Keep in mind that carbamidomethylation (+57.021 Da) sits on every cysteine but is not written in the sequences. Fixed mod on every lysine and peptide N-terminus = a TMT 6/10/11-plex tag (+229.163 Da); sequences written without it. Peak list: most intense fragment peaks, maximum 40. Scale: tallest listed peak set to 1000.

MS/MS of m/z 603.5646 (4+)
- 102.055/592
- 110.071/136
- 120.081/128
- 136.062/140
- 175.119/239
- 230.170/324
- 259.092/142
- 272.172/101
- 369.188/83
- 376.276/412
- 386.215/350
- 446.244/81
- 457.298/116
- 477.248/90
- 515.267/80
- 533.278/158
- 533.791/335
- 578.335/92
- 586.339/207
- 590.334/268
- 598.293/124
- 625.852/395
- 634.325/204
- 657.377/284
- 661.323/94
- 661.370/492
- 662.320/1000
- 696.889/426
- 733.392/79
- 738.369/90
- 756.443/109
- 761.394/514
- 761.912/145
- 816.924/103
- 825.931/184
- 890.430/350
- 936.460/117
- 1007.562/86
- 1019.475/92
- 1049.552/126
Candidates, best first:
1) SESEVEEAAAIIAQRPDNPR [near certain, 99%]
Mods: only the fixed ones | Monoisotopic mass: 2410.2291 Da | Precursor mass error: +0.1 ppm | Intensity explained: 78% | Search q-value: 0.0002 | Observed mass: 2410.229 Da | Order not shown by the fragments: S1-E2, A13-R15, P16-D17
Assignments: 662.320 b(4) | 102.055 imm(E) | 761.394 b(5) | 661.370 y(12)^2+ | 696.889 y(13)^2+ | 625.852 y(11)^2+ | 890.430 b(6) | 386.215 y(3) | 533.791 y(9)^2+ | 230.170 whole tag | 590.334 y(10)^2+ | 175.119 y(1) | 634.325 a(4) | 825.931 y(15)^2+ | 533.278 b(3) | 259.092 internal EE | 1049.552 y(9)-17 | 598.293 y(5) | 936.460 y(8)-17 | 816.924 y(15)-18^2+ | 272.172 y(2) | 1019.475 b(7) | 477.248 y(8)^2+ | 369.188 y(3)-17 | 446.244 b(2) | 515.267 b(3)-18 | 733.392 a(5)

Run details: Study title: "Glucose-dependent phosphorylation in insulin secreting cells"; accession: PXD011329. Taxonomy: Rattus norvegicus. The study asks how glucose stimulation changes protein phosphorylation and kinase activity over time in insulin-secreting rat beta-cells. INS-1E cells were exposed to high glucose (16.7 mM) or kept at low glucose (2.5 mM) for 5, 30 and 60 min. Samples were TMT10plex-multiplexed, so each run holds several conditions, and both phospho-enriched and non-enriched fractions were analysed. Recorded for this sample: strain: INS-1E; material: cell lysate; medium: Krebs-Ringer bicarbonate HEPES buffer; extract: TiO2 phosphopeptide-enriched; multiplexed conditions: high glucose 16.7 mM and low glucose 2.5 mM at 5, 30 and 60 min. Digestion: trypsin. Analysis was carried out on LTQ Orbitrap Elite.